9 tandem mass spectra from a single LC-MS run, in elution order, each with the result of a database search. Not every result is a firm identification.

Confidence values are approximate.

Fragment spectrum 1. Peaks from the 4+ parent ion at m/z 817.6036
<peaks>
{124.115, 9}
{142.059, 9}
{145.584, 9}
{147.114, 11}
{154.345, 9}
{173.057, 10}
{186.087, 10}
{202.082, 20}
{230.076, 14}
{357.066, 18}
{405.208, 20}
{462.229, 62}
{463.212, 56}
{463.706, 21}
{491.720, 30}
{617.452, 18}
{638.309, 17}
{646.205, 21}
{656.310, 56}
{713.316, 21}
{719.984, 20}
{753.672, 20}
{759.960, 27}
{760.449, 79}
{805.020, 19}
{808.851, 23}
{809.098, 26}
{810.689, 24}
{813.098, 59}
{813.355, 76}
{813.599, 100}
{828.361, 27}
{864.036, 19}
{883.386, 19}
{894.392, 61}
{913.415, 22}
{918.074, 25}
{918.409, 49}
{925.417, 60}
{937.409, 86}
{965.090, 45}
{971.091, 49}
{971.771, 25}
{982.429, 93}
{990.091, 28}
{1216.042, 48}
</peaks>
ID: (cam)-DGQGTAGGHGSGGGQRPGGGHGSGGGQGPGDGHGSGGGK 35%
Fragment matches:
| m/z | ion |
|---|---|
| 147.114 | y1 |
| 173.057 | b1 |
| 186.087 | int. GQ |
| 202.082 | a2 |
| 230.076 | b2 |
| 405.208 | y5 |
| 462.229 | y6 |
| 463.212 | y11²⁺ |
| 491.720 | y12²⁺ |
| 638.309 | y8-H2O |
| 656.310 | y8 |
| 713.316 | y18²⁺ |
| 719.984 | b26³⁺ |
| 810.689 | y30³⁺ |
| 813.098 | parent-H2O⁴⁺ |
| 813.355 | parent-NH3⁴⁺ |
| 813.599 | parent-NH3⁴⁺ 13C |
| 828.361 | y10 |
| 894.392 | y33³⁺ |
| 918.074 | y34³⁺ |
| 918.409 | y34³⁺ 13C |
| 925.417 | y11 |
| 982.429 | y12 |

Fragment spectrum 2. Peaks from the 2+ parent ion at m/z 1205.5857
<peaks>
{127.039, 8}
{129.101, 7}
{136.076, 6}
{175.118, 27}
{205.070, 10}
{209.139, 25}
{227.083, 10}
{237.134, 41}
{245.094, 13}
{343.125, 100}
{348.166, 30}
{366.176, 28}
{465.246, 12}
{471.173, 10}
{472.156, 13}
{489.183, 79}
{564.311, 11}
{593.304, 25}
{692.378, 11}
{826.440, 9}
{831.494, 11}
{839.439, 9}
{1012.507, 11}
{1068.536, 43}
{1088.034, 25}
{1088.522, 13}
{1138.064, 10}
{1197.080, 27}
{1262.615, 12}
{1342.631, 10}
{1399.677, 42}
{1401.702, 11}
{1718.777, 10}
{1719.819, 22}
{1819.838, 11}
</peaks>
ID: HVEVQVFGDHH(cam)GNAVYLFER 70%
Fragment matches:
| m/z | ion |
|---|---|
| 136.076 | Imm-Y |
| 175.118 | y1 |
| 209.139 | a2 |
| 237.134 | b2 |
| 348.166 | b3-H2O |
| 366.176 | b3 |
| 465.246 | b4 |
| 564.311 | y4 |
| 593.304 | b5 |
| 692.378 | b6 |
| 826.440 | y6 |
| 839.439 | b7 |
| 1068.536 | y9 |
| 1197.080 | parent-NH3²⁺ |
| 1262.615 | y10 |
| 1342.631 | b11 |
| 1399.677 | b12 |
| 1718.777 | y14 |

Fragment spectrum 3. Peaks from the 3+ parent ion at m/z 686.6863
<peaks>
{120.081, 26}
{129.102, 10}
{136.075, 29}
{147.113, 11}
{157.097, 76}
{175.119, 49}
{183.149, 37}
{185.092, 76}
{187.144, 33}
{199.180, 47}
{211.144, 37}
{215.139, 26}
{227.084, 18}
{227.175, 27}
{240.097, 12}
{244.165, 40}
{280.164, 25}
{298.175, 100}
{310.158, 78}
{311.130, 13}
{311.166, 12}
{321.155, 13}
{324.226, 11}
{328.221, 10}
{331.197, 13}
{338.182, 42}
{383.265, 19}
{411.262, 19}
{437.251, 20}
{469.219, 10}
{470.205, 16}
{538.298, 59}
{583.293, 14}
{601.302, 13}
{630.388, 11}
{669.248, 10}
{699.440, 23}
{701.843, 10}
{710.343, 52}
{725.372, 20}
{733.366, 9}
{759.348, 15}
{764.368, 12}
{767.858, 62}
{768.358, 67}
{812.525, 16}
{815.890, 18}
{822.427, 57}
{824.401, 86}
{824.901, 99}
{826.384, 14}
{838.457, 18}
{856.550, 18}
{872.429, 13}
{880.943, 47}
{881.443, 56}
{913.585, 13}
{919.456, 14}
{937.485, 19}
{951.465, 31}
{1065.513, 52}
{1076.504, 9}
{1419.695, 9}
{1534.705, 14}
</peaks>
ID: SPLIIDK(bio)NEHFTVYR 90%
Modified residues: biotinylation on K7 | Intensity explained: 75% | Species: Homo sapiens
Fragment matches:
| m/z | ion |
|---|---|
| 120.081 | Imm-F |
| 136.075 | Imm-Y |
| 157.097 | a2 |
| 175.119 | y1 |
| 183.149 | int. PL-CO |
| 185.092 | b2 |
| 199.180 | int. LI-CO |
| 211.144 | int. PL |
| 227.175 | int. LI |
| 280.164 | b3-H2O |
| 298.175 | b3 |
| 321.155 | y2-NH3 |
| 324.226 | int. PLI |
| 338.182 | y2 |
| 383.265 | a4 |
| 411.262 | b4 |
| 437.251 | y3 |
| 469.219 | int. K(bio)N |
| 470.205 | int. DK(bio) |
| 538.298 | y4 |
| 583.293 | int. IDK(bio) |
| 710.343 | y9²⁺ |
| 759.348 | y10-NH3²⁺ |
| 767.858 | y10²⁺ |
| 768.358 | y10²⁺ 13C |
| 815.890 | y11-NH3²⁺ |
| 822.427 | y6 |
| 824.401 | y11²⁺ |
| 824.901 | y11²⁺ 13C |
| 872.429 | y12-NH3²⁺ |
| 880.943 | y12²⁺ |
| 881.443 | y12²⁺ 13C |
| 937.485 | y13²⁺ |
| 951.465 | y7 |
| 1065.513 | y8 |
| 1419.695 | y9 |
| 1534.705 | y10 |

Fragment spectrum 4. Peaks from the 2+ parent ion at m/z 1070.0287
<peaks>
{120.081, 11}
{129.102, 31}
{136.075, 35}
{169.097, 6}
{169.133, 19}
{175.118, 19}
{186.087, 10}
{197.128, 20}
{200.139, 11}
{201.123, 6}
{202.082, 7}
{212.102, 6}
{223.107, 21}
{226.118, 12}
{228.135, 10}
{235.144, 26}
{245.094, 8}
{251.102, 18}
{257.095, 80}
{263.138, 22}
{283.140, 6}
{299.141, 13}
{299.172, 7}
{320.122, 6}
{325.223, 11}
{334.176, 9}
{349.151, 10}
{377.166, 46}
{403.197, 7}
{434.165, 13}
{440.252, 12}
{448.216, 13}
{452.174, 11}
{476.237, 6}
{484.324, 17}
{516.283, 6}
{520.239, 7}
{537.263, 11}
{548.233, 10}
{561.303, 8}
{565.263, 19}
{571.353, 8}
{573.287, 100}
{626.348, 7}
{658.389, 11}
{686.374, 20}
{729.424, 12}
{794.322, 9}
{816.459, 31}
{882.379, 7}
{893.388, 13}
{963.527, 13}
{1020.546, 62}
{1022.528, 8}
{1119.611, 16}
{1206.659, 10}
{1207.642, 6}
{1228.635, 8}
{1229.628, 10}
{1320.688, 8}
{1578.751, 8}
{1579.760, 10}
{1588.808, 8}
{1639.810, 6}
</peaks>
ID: VYANIGEDTYDIVIPVKDD 90%
Modified residues: none | Intensity explained: 34% | Species: Homo sapiens
Fragment matches:
| m/z | ion |
|---|---|
| 136.075 | Imm-Y |
| 235.144 | a2 |
| 263.138 | b2 |
| 299.172 | int. ANI |
| 325.223 | int. PVK |
| 334.176 | b3 |
| 349.151 | int. YAN |
| 377.166 | y3 |
| 440.252 | int. PVKD |
| 448.216 | b4 |
| 476.237 | y4 |
| 561.303 | b5 |
| 573.287 | y5 |
| 686.374 | y6 |
| 1578.751 | y14 |
| 1579.760 | y14 13C |

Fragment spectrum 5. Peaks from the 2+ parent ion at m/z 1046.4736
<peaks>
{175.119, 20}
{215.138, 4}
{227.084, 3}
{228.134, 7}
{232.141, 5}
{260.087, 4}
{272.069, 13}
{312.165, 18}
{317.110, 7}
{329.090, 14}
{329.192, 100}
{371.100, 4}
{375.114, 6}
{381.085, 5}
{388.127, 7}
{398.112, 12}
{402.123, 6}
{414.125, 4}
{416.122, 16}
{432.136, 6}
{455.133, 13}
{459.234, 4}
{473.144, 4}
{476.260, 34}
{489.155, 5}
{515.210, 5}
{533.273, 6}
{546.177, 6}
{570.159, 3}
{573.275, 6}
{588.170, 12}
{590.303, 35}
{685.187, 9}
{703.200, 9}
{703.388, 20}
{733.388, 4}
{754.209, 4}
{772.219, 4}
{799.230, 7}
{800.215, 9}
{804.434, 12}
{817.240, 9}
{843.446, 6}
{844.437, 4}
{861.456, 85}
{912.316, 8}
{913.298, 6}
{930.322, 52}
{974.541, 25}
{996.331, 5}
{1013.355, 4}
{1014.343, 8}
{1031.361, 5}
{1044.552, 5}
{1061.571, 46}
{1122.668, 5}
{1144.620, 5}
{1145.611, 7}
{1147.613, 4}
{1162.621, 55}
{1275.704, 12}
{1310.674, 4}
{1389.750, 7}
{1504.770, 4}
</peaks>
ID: C(cam)Q(-nh3)GSGDDNLTSLGTLNFPGR 75%
Fragment matches:
| m/z | ion |
|---|---|
| 175.119 | y1 |
| 215.138 | int. LT |
| 228.134 | int. NL |
| 232.141 | y2 |
| 260.087 | int. SGD |
| 272.069 | b2 |
| 312.165 | y3-NH3 |
| 317.110 | int. GSGD |
| 329.090 | b3 |
| 329.192 | y3 |
| 375.114 | int. SGDD |
| 388.127 | a4 |
| 398.112 | b4-H2O |
| 402.123 | int. GDDN |
| 416.122 | b4 |
| 455.133 | b5-H2O |
| 459.234 | y4-NH3 |
| 473.144 | b5 |
| 476.260 | y4 |
| 570.159 | b6-H2O |
| 573.275 | y5-NH3 |
| 588.170 | b6 |
| 590.303 | y5 |
| 685.187 | b7-H2O |
| 703.200 | b7 |
| 703.388 | y6 |
| 799.230 | b8-H2O |
| 800.215 | b8-NH3 |
| 804.434 | y7 |
| 817.240 | b8 |
| 843.446 | y8-H2O |
| 861.456 | y8 |
| 912.316 | b9-H2O |
| 913.298 | b9-NH3 |
| 930.322 | b9 |
| 974.541 | y9 |
| 1013.355 | b10-H2O |
| 1014.343 | b10-NH3 |
| 1044.552 | y10-NH3 |
| 1061.571 | y10 |
| 1162.621 | y11 |
| 1275.704 | y12 |
| 1389.750 | y13 |
| 1504.770 | y14 |

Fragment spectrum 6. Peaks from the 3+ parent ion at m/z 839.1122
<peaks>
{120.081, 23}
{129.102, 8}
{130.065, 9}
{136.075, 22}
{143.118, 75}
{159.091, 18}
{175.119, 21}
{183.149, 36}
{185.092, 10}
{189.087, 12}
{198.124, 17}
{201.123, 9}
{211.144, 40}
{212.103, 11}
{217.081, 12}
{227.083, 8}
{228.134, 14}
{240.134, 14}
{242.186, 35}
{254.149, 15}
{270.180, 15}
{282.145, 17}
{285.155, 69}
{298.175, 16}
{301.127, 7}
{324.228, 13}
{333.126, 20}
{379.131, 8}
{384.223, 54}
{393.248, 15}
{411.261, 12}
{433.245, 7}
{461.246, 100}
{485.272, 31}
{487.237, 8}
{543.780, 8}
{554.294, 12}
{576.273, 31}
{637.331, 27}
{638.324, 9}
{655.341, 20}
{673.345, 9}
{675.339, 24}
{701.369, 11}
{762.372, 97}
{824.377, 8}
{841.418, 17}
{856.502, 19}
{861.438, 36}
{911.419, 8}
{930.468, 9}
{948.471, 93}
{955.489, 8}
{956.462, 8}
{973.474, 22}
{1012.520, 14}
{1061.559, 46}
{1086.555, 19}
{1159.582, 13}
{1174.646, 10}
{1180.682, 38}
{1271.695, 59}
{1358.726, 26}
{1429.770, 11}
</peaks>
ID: (cam)-LNVTSTWNLASPLLSVSVDGTQR 65%
Fragment matches:
| m/z | ion |
|---|---|
| 143.118 | a1 |
| 159.091 | Imm-W |
| 175.119 | y1 |
| 183.149 | int. PL-CO |
| 185.092 | int. SP |
| 189.087 | int. TS |
| 201.123 | int. VT |
| 211.144 | int. PL |
| 228.134 | int. NL |
| 285.155 | b2 |
| 298.175 | int. SPL |
| 301.127 | int. WN |
| 324.228 | int. PLL |
| 384.223 | b3 |
| 411.261 | int. SPLL |
| 461.246 | y4 |
| 485.272 | b4 |
| 554.294 | b5-H2O |
| 576.273 | y5 |
| 655.341 | b6-H2O |
| 673.345 | b6 |
| 675.339 | y6 |
| 762.372 | y7 |
| 841.418 | b7-H2O |
| 861.438 | y8 |
| 930.468 | y9-H2O |
| 948.471 | y9 |
| 973.474 | b8 |
| 1061.559 | y10 |
| 1086.555 | b9 |
| 1174.646 | y11 |
| 1271.695 | y12 |
| 1358.726 | y13 |
| 1429.770 | y14 |

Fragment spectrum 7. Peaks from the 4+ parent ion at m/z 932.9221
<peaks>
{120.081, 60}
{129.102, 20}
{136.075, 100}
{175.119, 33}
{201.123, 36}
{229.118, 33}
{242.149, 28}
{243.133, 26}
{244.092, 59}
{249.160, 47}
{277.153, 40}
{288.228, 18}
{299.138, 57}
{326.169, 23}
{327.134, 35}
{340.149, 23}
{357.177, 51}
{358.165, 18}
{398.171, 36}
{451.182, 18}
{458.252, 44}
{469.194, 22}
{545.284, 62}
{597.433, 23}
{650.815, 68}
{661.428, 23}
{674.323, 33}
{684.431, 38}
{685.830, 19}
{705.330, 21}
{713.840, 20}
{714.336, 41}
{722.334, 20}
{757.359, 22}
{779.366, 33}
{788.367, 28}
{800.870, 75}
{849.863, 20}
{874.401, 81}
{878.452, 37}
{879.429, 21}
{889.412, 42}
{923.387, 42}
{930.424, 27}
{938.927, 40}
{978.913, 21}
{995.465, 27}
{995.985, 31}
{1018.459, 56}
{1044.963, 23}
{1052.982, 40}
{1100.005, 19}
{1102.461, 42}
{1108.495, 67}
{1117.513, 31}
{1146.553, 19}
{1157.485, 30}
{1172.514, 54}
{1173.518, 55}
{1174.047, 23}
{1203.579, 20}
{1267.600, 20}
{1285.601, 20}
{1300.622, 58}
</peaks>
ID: LYTTDQSTFDILQDLEFSSGS(ph)PGKETNESPWR 95%
Modified residues: phosphorylation on S21 | Intensity explained: 67% | Species: Homo sapiens
Fragment matches:
| m/z | ion |
|---|---|
| 120.081 | Imm-F |
| 136.075 | Imm-Y |
| 175.119 | y1 |
| 201.123 | int. DI-CO |
| 229.118 | int. DI |
| 242.149 | int. LQ |
| 243.133 | int. LE |
| 244.092 | int. DQ |
| 249.160 | a2 |
| 277.153 | b2 |
| 357.177 | int. LQD |
| 451.182 | int. STFD |
| 458.252 | y3 |
| 545.284 | y4 |
| 650.815 | y11²⁺ |
| 674.323 | y5 |
| 713.840 | y13-H3PO4²⁺ |
| 722.334 | b6 |
| 757.359 | y14-H3PO4²⁺ |
| 788.367 | y6 |
| 800.870 | y15-H3PO4²⁺ |
| 849.863 | y15²⁺ |
| 874.401 | y16-H3PO4²⁺ |
| 889.412 | y7 |
| 923.387 | y16²⁺ |
| 938.927 | y17-H3PO4²⁺ |
| 978.913 | y17-H2O²⁺ |
| 995.465 | y18-H3PO4²⁺ |
| 1018.459 | y8 |
| 1052.982 | y19-H3PO4²⁺ |
| 1146.553 | y9 |
| 1157.485 | y20-NH3²⁺ |
| 1172.514 | b10 |
| 1173.518 | b10 13C |
| 1203.579 | y10 |
| 1267.600 | b11-H2O |
| 1285.601 | b11 |
| 1300.622 | y11 |

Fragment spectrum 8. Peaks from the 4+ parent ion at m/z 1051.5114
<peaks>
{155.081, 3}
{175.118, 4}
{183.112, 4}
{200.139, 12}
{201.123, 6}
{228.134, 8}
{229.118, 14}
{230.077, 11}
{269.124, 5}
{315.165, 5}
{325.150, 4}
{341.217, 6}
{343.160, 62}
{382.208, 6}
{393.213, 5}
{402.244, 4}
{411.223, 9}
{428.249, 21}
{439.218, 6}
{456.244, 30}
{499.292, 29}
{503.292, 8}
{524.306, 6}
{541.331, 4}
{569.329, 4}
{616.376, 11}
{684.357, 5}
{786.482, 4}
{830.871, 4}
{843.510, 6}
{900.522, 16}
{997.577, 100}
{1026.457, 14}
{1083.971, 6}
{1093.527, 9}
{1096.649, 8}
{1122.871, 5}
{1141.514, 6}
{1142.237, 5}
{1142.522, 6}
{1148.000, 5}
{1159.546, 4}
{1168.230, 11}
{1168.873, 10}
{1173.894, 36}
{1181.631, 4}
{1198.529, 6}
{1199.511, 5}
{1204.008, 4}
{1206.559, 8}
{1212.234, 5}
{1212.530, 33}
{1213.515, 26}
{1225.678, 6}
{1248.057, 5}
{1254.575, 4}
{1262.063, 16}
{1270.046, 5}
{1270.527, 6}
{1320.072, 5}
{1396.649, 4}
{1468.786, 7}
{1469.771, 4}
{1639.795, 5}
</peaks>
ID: IDNLIDPGSPFLELSQFAGYQLYDNEEVPGGGIITGIGR and a calcium ion in place of two protons (+37.947 Da), position not fixed by the fragments 40%
Fragment matches:
| m/z | ion |
|---|---|
| 155.081 | int. PG |
| 175.118 | y1 |
| 200.139 | int. NL-CO |
| 201.123 | a2 |
| 228.134 | int. NL |
| 229.118 | b2 |
| 230.077 | int. DN |
| 269.124 | int. PGGG |
| 315.165 | a3 |
| 325.150 | b3-H2O |
| 341.217 | int. NLI |
| 343.160 | b3 |
| 382.208 | int. PGGGI |
| 402.244 | y4 |
| 428.249 | a4 |
| 439.218 | b4-NH3 |
| 456.244 | b4 |
| 499.292 | y11²⁺ |
| 503.292 | y5 |
| 541.331 | a5 |
| 569.329 | b5 |
| 616.376 | y6 |
| 684.357 | b6 |
| 786.482 | y8 |
| 843.510 | y9 |
| 900.522 | y10 |
| 997.577 | y11 |
| 1096.649 | y12 |
| 1225.678 | y13 |
| 1396.649 | y26²⁺ |
| 1639.795 | y30²⁺ |

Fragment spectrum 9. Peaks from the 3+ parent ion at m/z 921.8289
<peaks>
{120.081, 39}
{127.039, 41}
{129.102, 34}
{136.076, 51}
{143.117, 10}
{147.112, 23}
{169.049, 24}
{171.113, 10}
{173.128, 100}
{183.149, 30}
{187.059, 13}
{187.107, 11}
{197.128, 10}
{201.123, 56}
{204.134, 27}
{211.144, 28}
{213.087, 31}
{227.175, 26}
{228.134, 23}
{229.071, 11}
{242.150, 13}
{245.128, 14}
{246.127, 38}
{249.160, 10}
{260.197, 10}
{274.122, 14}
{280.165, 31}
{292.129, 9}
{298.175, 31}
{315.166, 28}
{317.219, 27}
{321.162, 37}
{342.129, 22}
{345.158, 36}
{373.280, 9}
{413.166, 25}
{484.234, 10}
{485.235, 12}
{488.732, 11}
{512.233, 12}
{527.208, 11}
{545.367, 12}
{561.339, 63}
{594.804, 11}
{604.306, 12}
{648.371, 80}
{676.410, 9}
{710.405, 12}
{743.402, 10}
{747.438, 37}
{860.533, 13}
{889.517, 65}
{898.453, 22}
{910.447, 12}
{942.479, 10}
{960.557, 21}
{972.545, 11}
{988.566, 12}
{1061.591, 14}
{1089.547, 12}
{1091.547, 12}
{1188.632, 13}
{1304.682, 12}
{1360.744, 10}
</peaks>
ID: C(cam)IALFNQELVSGSELLQLVSPFLGK with an M+1 precursor 95%
Modified residues: carbamidomethylation on C1 | Intensity explained: 32% | Species: Homo sapiens
Fragment matches:
| m/z | ion |
|---|---|
| 120.081 | Imm-F |
| 129.102 | y1-H2O |
| 147.112 | y1 |
| 187.107 | y2-NH3 |
| 204.134 | y2 |
| 246.127 | a2 |
| 274.122 | b2 |
| 317.219 | y3 |
| 345.158 | b3 |
| 485.235 | int. NQEL |
| 561.339 | y5 |
| 648.371 | y6 |
| 747.438 | y7 |
| 860.533 | y8 |
| 988.566 | y9 |
| 1089.547 | b9 |

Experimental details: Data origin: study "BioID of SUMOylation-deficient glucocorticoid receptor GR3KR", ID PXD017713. The sample was obtained from Homo sapiens. Sample conditions: strain: Flp-In 293 T-REx; material: cells; genotype: BirA*-GR3KR SUMOylation-deficient glucocorticoid receptor (K277,293,703R), tetracycline-inducible; treatment: dexamethasone; time: 6 h; extract: Strep-Tactin biotin pull-down. The digesting enzyme was trypsin. Mass spectrometer LTQ Orbitrap Elite, fragmentation HCD.